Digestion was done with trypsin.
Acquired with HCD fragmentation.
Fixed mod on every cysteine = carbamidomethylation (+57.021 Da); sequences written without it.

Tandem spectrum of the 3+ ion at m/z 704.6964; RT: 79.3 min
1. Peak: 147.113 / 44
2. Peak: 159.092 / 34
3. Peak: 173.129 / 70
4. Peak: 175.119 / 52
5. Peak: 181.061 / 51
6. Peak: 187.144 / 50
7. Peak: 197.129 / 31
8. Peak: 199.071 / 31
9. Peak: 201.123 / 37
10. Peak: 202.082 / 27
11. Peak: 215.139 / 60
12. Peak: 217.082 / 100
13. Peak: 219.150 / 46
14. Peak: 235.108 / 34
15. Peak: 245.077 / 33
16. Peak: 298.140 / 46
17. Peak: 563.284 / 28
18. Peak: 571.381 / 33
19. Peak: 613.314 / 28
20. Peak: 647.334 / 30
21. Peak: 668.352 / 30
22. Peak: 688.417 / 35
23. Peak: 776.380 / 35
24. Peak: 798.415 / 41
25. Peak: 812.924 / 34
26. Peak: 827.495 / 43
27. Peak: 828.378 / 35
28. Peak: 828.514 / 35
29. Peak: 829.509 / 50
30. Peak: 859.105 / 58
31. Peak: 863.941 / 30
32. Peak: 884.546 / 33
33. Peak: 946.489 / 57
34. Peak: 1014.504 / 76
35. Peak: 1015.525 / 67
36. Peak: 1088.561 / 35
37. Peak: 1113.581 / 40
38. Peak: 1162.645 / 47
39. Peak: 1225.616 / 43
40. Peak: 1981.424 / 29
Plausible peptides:
- LTGTDPEATIVGAFAMFDKK (prob. 0.90)
Formula: C95H150N22O30S
Monoisotopic mass: 2111.0609 Da
Precursor error: +3.1 ppm
Matched intensity: 24%
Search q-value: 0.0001
Neutral mass: 2111.067 Da
Order not fixed by the main ion series: L1-T2, G3-D5, P6-I10, G12-A15, M16-K19
Fragment annotation:
1. Peak: 147.113 / 44 y1
2. Peak: 159.092 / 34 n/a
3. Peak: 173.129 / 70 n/a
4. Peak: 175.119 / 52 n/a
5. Peak: 181.061 / 51 n/a
6. Peak: 187.144 / 50 a2
7. Peak: 197.129 / 31 b2-H2O
8. Peak: 199.071 / 31 n/a
9. Peak: 201.123 / 37 n/a
10. Peak: 202.082 / 27 n/a
11. Peak: 215.139 / 60 b2
12. Peak: 217.082 / 100 n/a
13. Peak: 219.150 / 46 n/a
14. Peak: 235.108 / 34 n/a
15. Peak: 245.077 / 33 n/a
16. Peak: 298.140 / 46 internal PEA
17. Peak: 563.284 / 28 n/a
18. Peak: 571.381 / 33 n/a
19. Peak: 613.314 / 28 n/a
20. Peak: 647.334 / 30 n/a
21. Peak: 668.352 / 30 y5
22. Peak: 688.417 / 35 n/a
23. Peak: 776.380 / 35 n/a
24. Peak: 798.415 / 41 n/a
25. Peak: 812.924 / 34 y15^2
26. Peak: 827.495 / 43 n/a
27. Peak: 828.378 / 35 n/a
28. Peak: 828.514 / 35 n/a
29. Peak: 829.509 / 50 n/a
30. Peak: 859.105 / 58 n/a
31. Peak: 863.941 / 30 n/a
32. Peak: 884.546 / 33 n/a
33. Peak: 946.489 / 57 n/a
34. Peak: 1014.504 / 76 y9
35. Peak: 1015.525 / 67 n/a
36. Peak: 1088.561 / 35 n/a
37. Peak: 1113.581 / 40 y10
38. Peak: 1162.645 / 47 n/a
39. Peak: 1225.616 / 43 n/a
40. Peak: 1981.424 / 29 n/a